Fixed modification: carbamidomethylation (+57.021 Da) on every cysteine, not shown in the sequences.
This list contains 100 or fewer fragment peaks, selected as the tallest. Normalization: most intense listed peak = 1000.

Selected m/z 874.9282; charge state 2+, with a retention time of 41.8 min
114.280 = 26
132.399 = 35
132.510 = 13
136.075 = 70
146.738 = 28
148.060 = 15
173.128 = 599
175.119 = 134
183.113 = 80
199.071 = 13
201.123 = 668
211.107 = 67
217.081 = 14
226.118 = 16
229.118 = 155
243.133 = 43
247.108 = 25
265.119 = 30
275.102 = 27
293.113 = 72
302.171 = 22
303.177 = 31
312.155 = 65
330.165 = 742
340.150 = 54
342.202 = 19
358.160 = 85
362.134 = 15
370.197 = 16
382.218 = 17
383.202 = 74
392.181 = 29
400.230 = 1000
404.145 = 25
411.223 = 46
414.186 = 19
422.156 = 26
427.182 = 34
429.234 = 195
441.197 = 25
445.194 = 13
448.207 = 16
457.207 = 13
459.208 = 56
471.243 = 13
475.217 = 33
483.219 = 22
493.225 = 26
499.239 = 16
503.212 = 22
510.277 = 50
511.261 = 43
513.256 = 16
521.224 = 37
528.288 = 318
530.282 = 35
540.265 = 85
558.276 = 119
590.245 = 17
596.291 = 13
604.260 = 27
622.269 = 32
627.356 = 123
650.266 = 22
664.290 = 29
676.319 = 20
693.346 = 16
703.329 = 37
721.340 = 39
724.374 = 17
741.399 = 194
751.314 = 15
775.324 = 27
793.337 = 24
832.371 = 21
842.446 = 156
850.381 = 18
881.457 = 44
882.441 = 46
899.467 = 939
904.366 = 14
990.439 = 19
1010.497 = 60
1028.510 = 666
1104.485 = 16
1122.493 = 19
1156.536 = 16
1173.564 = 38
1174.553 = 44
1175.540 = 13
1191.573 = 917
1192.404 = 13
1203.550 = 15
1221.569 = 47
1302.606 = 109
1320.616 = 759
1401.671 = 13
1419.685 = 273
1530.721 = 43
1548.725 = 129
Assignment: SIEVEYEGTNVQPQR (99%)
Mods: none; Theoretical neutral mass: 1747.8377 Da; Precursor mass error: +2.4 ppm; Matched intensity: 93%
Peak identities: y1 +R (175.119), y2 +Q (303.177), y3 +P (400.230), y4 +Q (528.288), y5 +V (627.356), y6 +N (741.399), y7 +T (842.446), y8 +G (899.467), y9 +E (1028.510), y10 +Y (1191.573), y10^2 (596.291), y11 +E (1320.616), y12 +V (1419.685), y13 +E (1548.725), b2 +SI (201.123), b3 +E (330.165), b4 +V (429.234), b5 +E (558.276), b6 +Y (721.340), b7 +E (850.381), b10 +GTN (1122.493), b11 +V (1221.569), y3-H2O (382.218), y3-NH3 (383.202), y4-H2O (510.277), y4-NH3 (511.261), y6-NH3 (724.374), y8-H2O (881.457), y8-NH3 (882.441), y9-H2O (1010.497), y10-H2O (1173.564), y10-NH3 (1174.553), y11-H2O (1302.606), y12-H2O (1401.671), y13-H2O (1530.721), b2-H2O (183.113), b3-H2O (312.155), b4-H2O (411.223), b5-H2O (540.265), b6-H2O (703.329), b7-H2O (832.371), b9-H2O (990.439), b10-H2O (1104.485), b11-H2O (1203.550), a2 (173.128), a3 (302.171), a5 (530.282), a6 (693.346), int EV-H2O (211.107), int QP (226.118), int EV (229.118), int IE (243.133), int EY-CO (265.119), int EY-H2O (275.102), int EY (293.113), int EVE-H2O (340.150), int IEV (342.202), int EVE (358.160), int VEY (392.181), int EYE-H2O (404.145), int EYE (422.156), int IEVE (471.243), int EVEY (521.224), imm(Y) (136.075)

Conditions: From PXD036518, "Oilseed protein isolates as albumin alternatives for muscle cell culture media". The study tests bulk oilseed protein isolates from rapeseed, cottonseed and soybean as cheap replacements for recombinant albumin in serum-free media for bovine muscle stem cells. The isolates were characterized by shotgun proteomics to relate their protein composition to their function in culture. Conditions of this sample: organism: Brassica napus; material: rapeseed protein isolate; extract: alkaline extraction, acid precipitation, soluble at pH 7.2, ultrafiltration 3 kDa. Proteins were proteolysed with trypsin. Run on Orbitrap Exploris 480, fragmented with HCD.